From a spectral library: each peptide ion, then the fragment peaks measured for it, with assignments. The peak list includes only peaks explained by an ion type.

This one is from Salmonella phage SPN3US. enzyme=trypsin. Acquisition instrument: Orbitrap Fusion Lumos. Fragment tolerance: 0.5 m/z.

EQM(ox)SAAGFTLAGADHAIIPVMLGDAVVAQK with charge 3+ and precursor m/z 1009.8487
110.07=16%[Imm-H] 120.14=21%[Imm-F]
129.12=42%[y1-H2O] 147.09=30%[y1]
240.07=66%[b2-H2O] 258.11=50%[b2]
275.23=15%[y2] 346.13=52%[y3]
387.15=95%[b3-H2O] 445.25=57%[y4]
474.04=36%[b4-H2O] 544.26=29%[y5]
545.12=44%[b5-H2O] 615.32=30%[y6]
634.23=16%[b6] 787.45=36%[y8]
900.52=23%[y9] 953.13=23%[y19^2+]
1031.41=28%[y10] 1197.59=23%[y24^2+]
1227.53=100%[y12] 1340.69=34%[y13]
Match confidence: secure